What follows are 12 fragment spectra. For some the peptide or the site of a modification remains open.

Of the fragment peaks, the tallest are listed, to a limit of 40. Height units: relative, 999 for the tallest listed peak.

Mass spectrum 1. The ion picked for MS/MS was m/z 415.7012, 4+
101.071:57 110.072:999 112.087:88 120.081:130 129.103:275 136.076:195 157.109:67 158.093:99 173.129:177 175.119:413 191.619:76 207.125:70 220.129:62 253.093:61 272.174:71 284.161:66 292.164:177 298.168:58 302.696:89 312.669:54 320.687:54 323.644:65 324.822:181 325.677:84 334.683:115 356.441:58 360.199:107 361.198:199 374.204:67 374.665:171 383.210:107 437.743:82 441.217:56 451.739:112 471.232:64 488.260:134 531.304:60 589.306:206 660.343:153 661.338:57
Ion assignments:
175.119 → y1
360.199 → y3
488.260 → y4
589.306 → y5
660.343 → y6
157.109 → b2 2+
158.093 → y1-NH3
471.232 → y4-NH3
220.129 → b4-H3PO4 2+
284.161 → b5-H3PO4 2+
334.683 → b6-H3PO4 2+
374.665 → b6-H2O 2+
383.210 → b7-H3PO4 2+
451.739 → b8-H3PO4 2+
101.071 → imm(Q)
110.072 → imm(H)
112.087 → imm(R-NH3)
Top candidate: RRGS[Phospho]QTPHATQNAR (0.85); else RRGSQT[Phospho]PHATQNAR (0.15)

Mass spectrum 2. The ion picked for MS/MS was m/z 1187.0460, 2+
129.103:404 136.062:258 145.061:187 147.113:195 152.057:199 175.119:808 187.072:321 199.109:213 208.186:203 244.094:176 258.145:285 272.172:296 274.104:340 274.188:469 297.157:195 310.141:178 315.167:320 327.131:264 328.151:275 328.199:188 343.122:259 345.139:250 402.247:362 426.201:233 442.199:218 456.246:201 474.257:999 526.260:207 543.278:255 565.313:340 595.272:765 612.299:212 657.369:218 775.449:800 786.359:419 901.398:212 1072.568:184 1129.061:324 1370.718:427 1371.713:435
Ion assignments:
147.113 → y1
474.257 → y4
315.167 → b3
1072.568 → b10
129.103 → y1-H2O
258.145 → y2-H2O
456.246 → y4-H2O
543.278 → y5-H3PO4
297.157 → b3-H2O
426.201 → b4-NH3
526.260 → b5-H2O
310.141 → internal-PTE-H2O
327.131 → internal-DQT-H2O
328.151 → internal-PTE
345.139 → internal-DQT
Top candidate: KADQTLSNTLGGAVDSSSS[Phospho]PTEK (0.75); else KADQTLSNTLGGAVDS[Phospho]SSSPTEK (0.05)

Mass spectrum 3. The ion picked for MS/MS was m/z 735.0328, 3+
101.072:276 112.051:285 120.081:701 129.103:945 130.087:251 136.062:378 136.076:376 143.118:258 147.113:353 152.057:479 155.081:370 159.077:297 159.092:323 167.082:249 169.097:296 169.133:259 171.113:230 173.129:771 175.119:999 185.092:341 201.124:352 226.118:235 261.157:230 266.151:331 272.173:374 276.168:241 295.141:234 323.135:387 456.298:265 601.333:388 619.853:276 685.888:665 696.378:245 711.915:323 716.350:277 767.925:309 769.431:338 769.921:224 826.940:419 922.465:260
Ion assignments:
175.119 → y1
619.853 → y12 2+
711.915 → y14 2+
769.431 → y15 2+
826.940 → y16 2+
101.072 → a1
Top candidate: QAT[Phospho]GLDDAISVATPVRPGQAR (0.90)

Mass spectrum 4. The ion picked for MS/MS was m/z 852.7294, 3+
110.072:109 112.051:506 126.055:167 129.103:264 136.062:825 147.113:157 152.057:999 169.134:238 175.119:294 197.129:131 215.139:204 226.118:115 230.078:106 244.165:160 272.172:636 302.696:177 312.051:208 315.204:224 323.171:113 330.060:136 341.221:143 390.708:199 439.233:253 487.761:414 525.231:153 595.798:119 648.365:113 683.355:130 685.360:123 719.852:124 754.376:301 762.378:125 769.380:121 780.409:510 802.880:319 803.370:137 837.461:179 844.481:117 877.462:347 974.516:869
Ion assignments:
147.113 → y1
244.165 → y2
341.221 → y3
683.355 → y7
780.409 → y8
390.708 → y8 2+
877.462 → y9
439.233 → y9 2+
974.516 → y10
487.761 → y10 2+
129.103 → y1-H2O
525.231 → b5-H2O
215.139 → a2
Top candidate: ELDNAPS[Phospho]RKNT[Phospho]PVPPPPMGGPPK (0.90)

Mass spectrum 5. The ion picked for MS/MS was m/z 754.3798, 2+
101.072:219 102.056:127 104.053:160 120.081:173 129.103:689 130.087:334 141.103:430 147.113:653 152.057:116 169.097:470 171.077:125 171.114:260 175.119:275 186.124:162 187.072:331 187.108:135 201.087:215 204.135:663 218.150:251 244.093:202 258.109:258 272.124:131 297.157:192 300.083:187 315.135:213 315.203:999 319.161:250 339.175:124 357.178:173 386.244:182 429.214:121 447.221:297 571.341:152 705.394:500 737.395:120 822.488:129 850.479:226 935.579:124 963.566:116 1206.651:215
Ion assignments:
147.113 → y1
204.135 → y2
319.161 → y3
447.221 → y5
201.087 → b2
129.103 → y1-H2O
130.087 → y1-NH3
186.124 → y2-H2O
187.108 → y2-NH3
429.214 → y5-H2O
339.175 → b3-H2O
737.395 → b7-H3PO4
850.479 → b8-H3PO4
963.566 → b9-H3PO4
1206.651 → b12-H3PO4
705.394 → parent-H3PO4 2+
244.093 → internal-GAD
357.178 → internal-IGAD
Top candidate: [Acetyl]-ASRPT[Phospho]VTIIGADGK (0.35); else [Acetyl]-AS[Phospho]RPTVTIIGADGK (0.35); else [Acetyl]-ASRPTVT[Phospho]IIGADGK (0.25)

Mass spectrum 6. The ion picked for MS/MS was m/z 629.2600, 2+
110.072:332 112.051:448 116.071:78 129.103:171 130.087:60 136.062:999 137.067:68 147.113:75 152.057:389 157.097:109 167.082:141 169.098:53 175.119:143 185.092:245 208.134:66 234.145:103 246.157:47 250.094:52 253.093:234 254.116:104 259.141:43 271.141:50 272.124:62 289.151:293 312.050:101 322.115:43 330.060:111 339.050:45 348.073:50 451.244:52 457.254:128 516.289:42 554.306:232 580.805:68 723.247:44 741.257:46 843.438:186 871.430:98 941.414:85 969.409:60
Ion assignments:
147.113 → y1
234.145 → y2
253.093 → b2
129.103 → y1-H2O
130.087 → y1-NH3
322.115 → b3-H3PO4
110.072 → imm(H)
Top candidate: HDS[Phospho]LSGVTM[Oxidation]SK (0.65); else HDSLS[Phospho]GVTM[Oxidation]SK (0.15); else HDSLSGVT[Phospho]M[Oxidation]SK (0.10)

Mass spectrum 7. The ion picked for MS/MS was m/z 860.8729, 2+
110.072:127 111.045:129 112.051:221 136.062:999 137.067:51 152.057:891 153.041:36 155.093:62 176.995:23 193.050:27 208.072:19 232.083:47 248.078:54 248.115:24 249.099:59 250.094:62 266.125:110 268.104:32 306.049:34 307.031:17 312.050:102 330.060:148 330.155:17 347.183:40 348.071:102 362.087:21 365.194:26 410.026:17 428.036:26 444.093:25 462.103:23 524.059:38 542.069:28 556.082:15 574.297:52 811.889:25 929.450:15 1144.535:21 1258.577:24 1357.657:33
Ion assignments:
574.297 → y6
266.125 → b2
365.194 → b3
929.450 → y11-H3PO4
1144.535 → y14-H3PO4
1258.577 → y15-H3PO4
1357.657 → y16-H3PO4
248.115 → b2-H2O
249.099 → b2-NH3
347.183 → b3-H2O
811.889 → parent-H3PO4 2+
110.072 → imm(H)
Top candidate: HQVNGSASAGAS[Phospho]PSGTGR (0.65); else HQVNGSAS[Phospho]AGASPSGTGR (0.20)

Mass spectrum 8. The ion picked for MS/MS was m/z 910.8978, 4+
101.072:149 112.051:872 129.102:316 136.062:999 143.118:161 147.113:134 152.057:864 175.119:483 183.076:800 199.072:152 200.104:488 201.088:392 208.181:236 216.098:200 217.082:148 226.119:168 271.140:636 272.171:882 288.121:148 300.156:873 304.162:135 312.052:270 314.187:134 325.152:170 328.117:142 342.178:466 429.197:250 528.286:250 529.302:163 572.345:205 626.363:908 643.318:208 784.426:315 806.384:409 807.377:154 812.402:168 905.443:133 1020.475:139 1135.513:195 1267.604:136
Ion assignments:
175.119 → y1
304.162 → y2
626.363 → y5
201.088 → b2
300.156 → b3
429.197 → b4
1020.475 → y19-H3PO4 2+
183.076 → b2-H2O
288.121 → internal-SEA
101.072 → imm(Q)
Top candidate: [Acetyl]-SAVESEAATNANNTTSNQNNNSSQNGSLS[Phospho]PPKER (0.20); else [Acetyl]-SAVESEAATNANNTTS[Phospho]NQNNNSSQNGSLSPPKER (0.15); else [Acetyl]-SAVESEAATNANNTTSNQNNNSSQNGS[Phospho]LSPPKER (0.05); else [Acetyl]-SAVESEAATNANNTTSNQNNNSS[Phospho]QNGSLSPPKER (0.05)

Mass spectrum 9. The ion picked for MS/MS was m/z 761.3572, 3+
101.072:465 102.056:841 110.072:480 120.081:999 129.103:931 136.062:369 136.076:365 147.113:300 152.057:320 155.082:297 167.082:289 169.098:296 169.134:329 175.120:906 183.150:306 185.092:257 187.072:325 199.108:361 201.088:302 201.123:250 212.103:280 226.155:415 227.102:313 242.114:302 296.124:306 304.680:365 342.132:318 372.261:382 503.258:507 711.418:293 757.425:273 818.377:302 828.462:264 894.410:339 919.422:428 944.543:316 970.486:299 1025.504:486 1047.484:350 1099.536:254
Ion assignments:
147.113 → y1
372.261 → y3
970.486 → b8
1099.536 → b9
129.103 → y1-H2O
757.425 → y8-H3PO4
828.462 → y9-H3PO4
102.056 → a1
Top candidate: EIERLEAEEAGEASGSAT[Phospho]PKK (0.55); else EIERLEAEEAGEASGS[Phospho]ATPKK (0.20); else EIERLEAEEAGEAS[Phospho]GSATPKK (0.10)

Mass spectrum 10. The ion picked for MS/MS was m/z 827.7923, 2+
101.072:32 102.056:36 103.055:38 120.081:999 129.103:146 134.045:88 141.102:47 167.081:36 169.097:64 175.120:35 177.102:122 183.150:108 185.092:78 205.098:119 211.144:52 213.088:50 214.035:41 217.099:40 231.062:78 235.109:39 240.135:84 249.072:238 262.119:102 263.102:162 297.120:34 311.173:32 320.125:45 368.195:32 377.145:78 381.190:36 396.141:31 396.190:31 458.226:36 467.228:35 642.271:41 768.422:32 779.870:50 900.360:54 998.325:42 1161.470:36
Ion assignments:
134.045 → y1
249.072 → y2
396.141 → y3
458.226 → b4
231.062 → y2-H2O
211.144 → b2-NH3
642.271 → b6-H3PO4
900.360 → b8-H3PO4
1161.470 → b11-H3PO4
177.102 → internal-FG-CO
205.098 → internal-FG
235.109 → internal-FD-CO
262.119 → internal-FGG
263.102 → internal-FD
320.125 → internal-GFD
377.145 → internal-GGFD
102.056 → imm(E)
120.081 → imm(F)
Top candidate: KVDDS[Phospho]DEEFGGFDD (0.90)

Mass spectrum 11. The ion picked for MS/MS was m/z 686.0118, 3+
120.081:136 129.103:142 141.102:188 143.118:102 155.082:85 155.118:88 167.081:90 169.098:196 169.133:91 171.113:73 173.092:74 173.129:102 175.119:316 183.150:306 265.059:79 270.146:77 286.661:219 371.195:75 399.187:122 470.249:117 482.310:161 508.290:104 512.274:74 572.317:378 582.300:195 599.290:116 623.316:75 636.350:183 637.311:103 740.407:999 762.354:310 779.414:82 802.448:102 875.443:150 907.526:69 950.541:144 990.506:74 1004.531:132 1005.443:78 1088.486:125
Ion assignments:
175.119 → y1
572.317 → y5
286.661 → y5 2+
740.407 → y7
950.541 → y9
171.113 → b2
1005.443 → b9
582.300 → b6-H3PO4
1088.486 → b10-H2O
875.443 → b17-H2O 2+
143.118 → a2
141.102 → internal-PA-CO
169.098 → internal-PA
265.059 → internal-S[Phospho]P
Top candidate: GIARDS[Phospho]PVETPIPAPVSNR (0.90)

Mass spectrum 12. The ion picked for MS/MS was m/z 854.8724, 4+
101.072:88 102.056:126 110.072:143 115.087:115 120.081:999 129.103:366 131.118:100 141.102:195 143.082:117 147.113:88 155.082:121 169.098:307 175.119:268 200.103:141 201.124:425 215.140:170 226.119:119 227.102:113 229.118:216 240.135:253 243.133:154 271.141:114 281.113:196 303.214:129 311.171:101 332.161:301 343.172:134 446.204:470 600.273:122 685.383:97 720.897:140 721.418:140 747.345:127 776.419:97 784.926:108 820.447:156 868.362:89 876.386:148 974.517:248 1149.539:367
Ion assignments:
175.119 → y1
243.133 → y6 3+
685.383 → y12 2+
720.897 → y13 2+
784.926 → y14 2+
820.447 → y15 2+
600.273 → b5
747.345 → b6
876.386 → b7
776.419 → y14-NH3 2+
271.141 → internal-AQA
101.072 → imm(Q)
102.056 → imm(E)
120.081 → imm(F)
Top candidate: ARQDEFEES[Phospho]DDEDMAQANGVFKPNGPQRR (0.90)

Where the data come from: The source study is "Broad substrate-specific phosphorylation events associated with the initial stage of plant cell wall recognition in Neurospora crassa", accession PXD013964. Taxonomy: Neurospora crassa. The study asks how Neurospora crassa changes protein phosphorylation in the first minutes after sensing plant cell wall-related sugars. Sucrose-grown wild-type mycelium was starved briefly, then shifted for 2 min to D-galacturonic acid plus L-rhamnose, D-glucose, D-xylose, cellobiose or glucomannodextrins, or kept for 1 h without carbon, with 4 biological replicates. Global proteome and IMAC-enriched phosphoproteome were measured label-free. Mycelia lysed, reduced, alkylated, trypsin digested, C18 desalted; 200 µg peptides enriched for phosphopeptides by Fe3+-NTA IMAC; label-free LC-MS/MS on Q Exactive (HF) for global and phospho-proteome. Protease: trypsin.